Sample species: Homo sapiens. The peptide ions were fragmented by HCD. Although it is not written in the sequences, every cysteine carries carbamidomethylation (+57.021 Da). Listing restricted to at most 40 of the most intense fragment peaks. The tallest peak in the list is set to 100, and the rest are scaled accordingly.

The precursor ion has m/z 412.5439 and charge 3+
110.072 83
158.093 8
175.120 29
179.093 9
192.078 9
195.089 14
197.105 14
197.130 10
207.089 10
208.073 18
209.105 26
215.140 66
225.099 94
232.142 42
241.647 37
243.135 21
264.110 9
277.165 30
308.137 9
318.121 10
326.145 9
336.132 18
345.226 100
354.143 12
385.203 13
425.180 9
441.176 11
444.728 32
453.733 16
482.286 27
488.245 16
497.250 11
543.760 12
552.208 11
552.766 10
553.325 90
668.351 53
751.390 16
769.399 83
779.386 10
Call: LESHTDAHLGR
Match confidence: high, 99%
Mods: none
Molecular formula: C51H82N18O18
Error: +3.6 ppm
Protein: Calpain-8 (CAPN8, A6NHC0)
Protein's organism: Homo sapiens
Observed mass: 1234.610 Da
Order not fixed by the main ion series: L1-E2
Fragment annotation: y1 175.120 | y2 232.142 | y3 345.226 | y4 482.286 | y4(2+) 241.647 | y5 553.325 | y5(2+) 277.165 | y6 668.351 | y7 769.399 | y7(2+) 385.203 | y8(2+) 453.733 | y9(2+) 497.250 | b2 243.135 | y1-17 158.093 | y7-18 751.390 | y8-18(2+) 444.728 | y9-18(2+) 488.245 | y10-18(2+) 552.766 | a2 215.140 | int SH-28 197.105 | int SH-18 207.089 | int AH 209.105 | int SH 225.099 | int ESH-18 336.132 | int ESH 354.143 | int HTDA 425.180 | int SHTD 441.176 | imm(H) 110.072